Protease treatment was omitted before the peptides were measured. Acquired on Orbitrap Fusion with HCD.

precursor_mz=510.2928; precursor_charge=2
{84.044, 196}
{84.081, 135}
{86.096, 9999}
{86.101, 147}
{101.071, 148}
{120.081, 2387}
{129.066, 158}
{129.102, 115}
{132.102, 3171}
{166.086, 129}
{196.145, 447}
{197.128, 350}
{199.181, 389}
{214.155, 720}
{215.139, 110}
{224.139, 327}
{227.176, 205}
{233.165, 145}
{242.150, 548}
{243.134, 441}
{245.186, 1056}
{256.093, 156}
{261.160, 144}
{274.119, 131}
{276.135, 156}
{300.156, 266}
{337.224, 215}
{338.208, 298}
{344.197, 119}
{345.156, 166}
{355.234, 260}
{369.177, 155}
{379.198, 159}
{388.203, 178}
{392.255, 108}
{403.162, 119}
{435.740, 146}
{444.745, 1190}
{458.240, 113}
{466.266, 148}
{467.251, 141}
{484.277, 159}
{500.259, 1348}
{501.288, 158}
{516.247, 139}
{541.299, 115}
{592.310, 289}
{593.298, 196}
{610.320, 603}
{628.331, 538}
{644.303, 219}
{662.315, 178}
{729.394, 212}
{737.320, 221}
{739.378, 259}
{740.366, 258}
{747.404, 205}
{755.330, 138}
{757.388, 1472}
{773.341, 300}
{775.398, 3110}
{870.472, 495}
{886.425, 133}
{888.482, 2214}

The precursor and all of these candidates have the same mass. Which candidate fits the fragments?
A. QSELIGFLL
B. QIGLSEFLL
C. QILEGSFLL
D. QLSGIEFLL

Choose C, QILEGSFLL.

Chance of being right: 99%
Matched peaks:
immonium L/I: 86.096
y1: 132.102
b7: 775.398
immonium F: 120.081
b8: 888.482
b7-H2O: 757.388
y2: 245.186
a2: 214.155
b6-H2O: 610.320
b2: 242.150
b6: 628.331
b8-H2O: 870.472
int LE: 243.134
b2-H2O: 224.139
b3-NH3: 338.208
int LEG: 300.156
b3: 355.234
b3-H2O: 337.224
a7: 747.404
y2-H2O: 227.176
immonium E-H2O: 84.044
b4: 484.277
precursor-H2O^2: 501.288
b4-H2O: 466.266
a1: 101.071
int FL-CO: 233.165
int FL: 261.160
b4-NH3: 467.251
b5: 541.299
int LE-CO: 215.139
y3: 392.255